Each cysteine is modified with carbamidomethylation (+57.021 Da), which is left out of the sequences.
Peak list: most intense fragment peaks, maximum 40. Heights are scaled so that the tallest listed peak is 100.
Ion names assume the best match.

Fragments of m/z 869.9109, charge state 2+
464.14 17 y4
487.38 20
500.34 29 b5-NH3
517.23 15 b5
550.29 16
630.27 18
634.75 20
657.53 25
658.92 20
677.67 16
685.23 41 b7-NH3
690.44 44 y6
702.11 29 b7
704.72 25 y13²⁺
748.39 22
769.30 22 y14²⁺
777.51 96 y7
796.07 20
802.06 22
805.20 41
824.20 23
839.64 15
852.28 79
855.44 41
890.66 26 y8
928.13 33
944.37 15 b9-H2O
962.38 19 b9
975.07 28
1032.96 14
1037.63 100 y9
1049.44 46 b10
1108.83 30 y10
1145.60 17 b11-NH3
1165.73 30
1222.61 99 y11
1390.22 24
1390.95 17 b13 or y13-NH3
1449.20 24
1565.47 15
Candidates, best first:
1. SDENANAFISLLDDSK (very high)
PTMs: none | Monoisotopic mass: 1737.8057 Da | Precursor mass error: +0.9 ppm | Explained intensity: 55% | Bonds covered: 9 of 15 | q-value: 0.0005 | Source protein: Tryptophan--tRNA ligase (trpS, A0A1F2PG77) | Precursor neutral mass: 1737.807 Da | Order not fixed by the main ion series: S1-D2, N4-A5, D13-K16

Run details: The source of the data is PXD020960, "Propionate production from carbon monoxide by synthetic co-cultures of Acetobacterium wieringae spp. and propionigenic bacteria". The study covers Acetobacterium wieringae and Anaerotignum neopropionicum DSM 3847. Protease: trypsin. Note that the data were acquired on LTQ Orbitrap with CID fragmentation. Expect fragment mass errors of up to 0.5 m/z.